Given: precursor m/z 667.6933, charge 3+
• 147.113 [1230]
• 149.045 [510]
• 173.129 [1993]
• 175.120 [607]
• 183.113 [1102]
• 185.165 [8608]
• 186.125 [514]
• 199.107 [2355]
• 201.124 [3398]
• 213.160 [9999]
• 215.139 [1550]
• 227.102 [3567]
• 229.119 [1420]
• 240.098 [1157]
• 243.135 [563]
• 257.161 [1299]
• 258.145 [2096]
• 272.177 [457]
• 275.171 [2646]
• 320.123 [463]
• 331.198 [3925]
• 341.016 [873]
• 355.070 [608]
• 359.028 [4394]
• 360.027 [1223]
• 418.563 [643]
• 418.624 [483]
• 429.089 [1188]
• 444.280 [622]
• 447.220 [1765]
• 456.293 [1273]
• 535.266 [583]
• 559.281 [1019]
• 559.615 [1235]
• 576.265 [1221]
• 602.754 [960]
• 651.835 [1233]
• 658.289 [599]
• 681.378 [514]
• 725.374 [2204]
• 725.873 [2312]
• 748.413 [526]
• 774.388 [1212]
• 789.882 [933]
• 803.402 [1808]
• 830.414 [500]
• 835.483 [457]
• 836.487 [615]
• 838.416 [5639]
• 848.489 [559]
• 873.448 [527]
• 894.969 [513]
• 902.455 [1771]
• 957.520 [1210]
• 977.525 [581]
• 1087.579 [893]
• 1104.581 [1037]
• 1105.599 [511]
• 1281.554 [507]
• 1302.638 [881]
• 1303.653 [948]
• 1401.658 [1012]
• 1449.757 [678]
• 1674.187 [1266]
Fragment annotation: y(1) +K 147.113; y(2) +Q 275.171; y(4) +GD 447.220; y(5) +E 576.265; y(7) +NL 803.402; y(8) +V 902.455; y(9) +K[+57.0215] 1087.579; y(12)^2+ +GGT 651.835; y(13) +F 1449.757; y(13)^2+ 725.374; y(14)^2+ +E 789.882; y(15)^2+ +P 838.416; y(15)^3+ 559.281; y(16)^2+ +L 894.969; b(2) +VL 213.160; y(2)-H2O 257.161; y(2)-NH3 258.145; a(2) 185.165; int PE-CO 199.107; int LE-CO 215.139; int PE 227.102; int LE 243.135; y(15)^3+ iso1 559.615; y(13)^2+ iso1 725.873
Proposed peptides:
1) VLLPEFGGTK[+57.0215]VNLEGDQK - high
Monoisotopic mass: 2000.0579 Da
Mass error: +0.1 ppm
Backbone bonds with an ion: 12 of 17
Taxon: Drosophila melanogaster
Measured neutral mass: 2000.058 Da
Residues the ladder does not order: V1-L2, G7-T9, N12-L13, G15-D16

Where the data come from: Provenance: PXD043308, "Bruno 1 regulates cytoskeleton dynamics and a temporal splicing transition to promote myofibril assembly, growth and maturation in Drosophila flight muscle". The analysed material came from Drosophila melanogaster. Sample details: material: flight muscle. Enzyme: trypsin. The instrument was Q Exactive HF, and the fragmentation method was HCD.